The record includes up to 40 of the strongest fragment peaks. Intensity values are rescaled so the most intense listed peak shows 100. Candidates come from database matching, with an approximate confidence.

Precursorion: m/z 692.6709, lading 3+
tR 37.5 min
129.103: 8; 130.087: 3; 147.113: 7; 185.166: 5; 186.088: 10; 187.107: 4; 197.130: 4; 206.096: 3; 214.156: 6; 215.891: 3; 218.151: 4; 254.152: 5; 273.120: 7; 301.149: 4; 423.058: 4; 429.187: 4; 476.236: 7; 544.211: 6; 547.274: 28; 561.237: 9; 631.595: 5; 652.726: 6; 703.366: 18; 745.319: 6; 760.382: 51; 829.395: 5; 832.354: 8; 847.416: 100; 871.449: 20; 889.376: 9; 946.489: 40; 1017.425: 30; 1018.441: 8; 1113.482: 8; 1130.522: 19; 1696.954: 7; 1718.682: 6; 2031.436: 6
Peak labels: y1 147.113, y2 218.151, y4 476.236, y5 547.274, y7 703.366, y8 760.382, y9 847.416, y10 946.489, b5 561.237, b7 745.319, b8 832.354, b9 889.376, b10 1017.425, b11 1130.522, y1-H2O 129.103, y1-NH3 130.087, b4-NH3 429.187, b5-NH3 544.211, b11-NH3 1113.482, a2 214.156, int(GQ) 186.088, int(VS) 187.107, int(SGQ) 273.120, int(VSGG) 301.149
Candidate: QIGM[+15.9949]DPSSGQLVSGGVAEEAK
Estimated probability: 0.99
PTMs: oxidation on M4
Molecular formula: C85H142N24O34S
Bonds covered: 13 of 20
Protein match: 2-iminobutanoate/2-iminopropanoate deaminase (RIDA, P52758)
Residues: 36-56

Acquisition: Derived from Homo sapiens. Which fragmentation method? HCD.